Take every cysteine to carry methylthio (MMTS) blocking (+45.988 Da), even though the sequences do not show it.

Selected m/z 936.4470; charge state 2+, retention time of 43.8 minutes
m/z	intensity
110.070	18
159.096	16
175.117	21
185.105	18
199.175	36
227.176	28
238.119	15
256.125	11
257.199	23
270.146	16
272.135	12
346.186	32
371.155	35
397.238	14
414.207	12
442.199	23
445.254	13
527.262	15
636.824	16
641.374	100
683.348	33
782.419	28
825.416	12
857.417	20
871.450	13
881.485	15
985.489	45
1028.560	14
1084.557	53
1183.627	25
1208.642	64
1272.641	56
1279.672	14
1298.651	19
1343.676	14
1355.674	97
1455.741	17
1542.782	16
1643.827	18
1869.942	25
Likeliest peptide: SAPSADAPM(+15.99)FVVGVNHEK (prob. 90%); or SAPSADAP(+15.99)MFVVGVNHEK (prob. 10%)
The doubt is over which residue is modified.
Chemical formula: C81H126N22O27S
Calculated mass: 1870.8883 Da
Precursor error: -4.8 ppm
Share of listed intensity explained: 34%
Backbone bonds with an ion: 8 of 17
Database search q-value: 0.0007
Cleavage: one end was not made by the enzyme
Residues whose order the peaks leave open: S1-A2, P3-D6, P8-M9, G13-V14, N15-K18
Ions assigned (best match): 110.070 Imm-H; 238.119 b3-H2O; 371.155 internal PSAD; 527.262 y4; 636.824 y11++; 683.348 y6; 782.419 y7; 825.416 y16-CH4SO++; 857.417 y16++; 881.485 y8; 1028.560 y9; 1208.642 y11-CH4SO; 1272.641 y11; 1279.672 y12-CH4SO; 1343.676 y12

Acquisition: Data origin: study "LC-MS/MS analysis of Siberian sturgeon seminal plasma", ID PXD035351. Sampled organism(s): Acipenser baerii. Experimental condition: material: seminal plasma; treatment: LH-RH injection. The protease used was trypsin. These spectra were measured on Orbitrap Exploris 480.